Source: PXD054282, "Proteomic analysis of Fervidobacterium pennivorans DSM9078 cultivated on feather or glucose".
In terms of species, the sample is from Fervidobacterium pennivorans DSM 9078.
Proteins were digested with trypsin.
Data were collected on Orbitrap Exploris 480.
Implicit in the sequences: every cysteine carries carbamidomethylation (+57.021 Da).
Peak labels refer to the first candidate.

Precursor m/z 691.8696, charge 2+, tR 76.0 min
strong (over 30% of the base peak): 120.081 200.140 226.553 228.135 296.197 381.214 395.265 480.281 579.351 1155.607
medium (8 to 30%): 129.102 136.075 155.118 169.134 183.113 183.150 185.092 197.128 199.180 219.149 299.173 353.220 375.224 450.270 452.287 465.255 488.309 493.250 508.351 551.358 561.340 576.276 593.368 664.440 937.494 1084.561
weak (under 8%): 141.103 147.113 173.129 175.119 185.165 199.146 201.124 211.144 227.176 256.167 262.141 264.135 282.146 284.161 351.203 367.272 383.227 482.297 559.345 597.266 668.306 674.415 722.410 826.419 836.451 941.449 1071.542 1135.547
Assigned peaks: [(147.113, "y1 +K"), (262.141, "y2 +D"), (375.224, "y3 +L"), (488.309, "y4 +I"), (559.345, "y5 +A"), (722.410, "y6 +Y"), (836.451, "y7 +N"), (937.494, "y8 +T"), (1084.561, "y9 +F"), (1155.607, "y10 +A"), (228.135, "b2 +NI"), (299.173, "b3 +A"), (129.102, "y1-18"), (282.146, "b3-17"), (200.140, "a2"), (120.081, "Imm-F"), (136.075, "Imm-Y")]
Top candidate: NIAFTNYAILDK, 99%
Modifications: none
Formula: C64H99N15O19
Protein: 8-oxoguanine DNA glycosylase/AP lyase (ogg, H9UC76)
Species: Fervidobacterium pennivorans
Precursor neutral mass: 1381.725 Da
Stretches of unproven order: N1-I2